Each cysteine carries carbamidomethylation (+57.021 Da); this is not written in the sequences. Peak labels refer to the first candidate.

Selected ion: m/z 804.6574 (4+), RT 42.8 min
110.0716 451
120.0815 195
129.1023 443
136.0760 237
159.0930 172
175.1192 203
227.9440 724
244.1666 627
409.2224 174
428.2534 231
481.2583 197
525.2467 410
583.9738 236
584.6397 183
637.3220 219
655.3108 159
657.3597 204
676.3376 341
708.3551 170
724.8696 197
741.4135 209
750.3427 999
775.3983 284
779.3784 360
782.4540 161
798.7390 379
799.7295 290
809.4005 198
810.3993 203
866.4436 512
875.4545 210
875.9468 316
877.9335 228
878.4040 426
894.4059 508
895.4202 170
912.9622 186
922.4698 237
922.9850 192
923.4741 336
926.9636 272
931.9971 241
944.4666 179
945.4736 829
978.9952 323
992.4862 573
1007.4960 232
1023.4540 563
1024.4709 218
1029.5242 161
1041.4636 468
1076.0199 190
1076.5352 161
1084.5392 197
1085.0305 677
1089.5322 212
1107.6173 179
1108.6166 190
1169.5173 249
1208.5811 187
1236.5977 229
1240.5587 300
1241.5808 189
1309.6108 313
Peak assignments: 175.12 [y1] | 409.22 [y3] | 750.34 [y6] | 878.40 [y7] | 1041.46 [y8] | 1169.52 [y9] | 1240.56 [y10] | 894.41 [b10] | 1007.50 [b11] | 724.87 [b16++] | 775.40 [b17++] | 875.45 [b19++] | 583.97 [b19+++] | 932.00 [b20++] | 1023.45 [y8-H2O] | 875.95 [y15-NH3++] | 866.44 [b19-H2O++] | 922.99 [b20-H2O++] | 923.47 [b20-NH3++] | 110.07 [immonium H] | 136.08 [immonium Y]
Candidate peptides:
1) GASHEQAAAALKGAGQTVTIIAQYQPEDYAR: 0.90
PTMs: none
Calculated monoisotopic mass: 3214.6007 Da
Error: -0.1 ppm
Neutral mass: 3214.600 Da

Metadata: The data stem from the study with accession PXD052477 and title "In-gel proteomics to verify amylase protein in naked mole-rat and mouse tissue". Organisms in this study: Mus musculus and Heterocephalus glaber. The peptides result from digestion with trypsin. Note that the data were acquired on Orbitrap Exploris 480 with HCD fragmentation.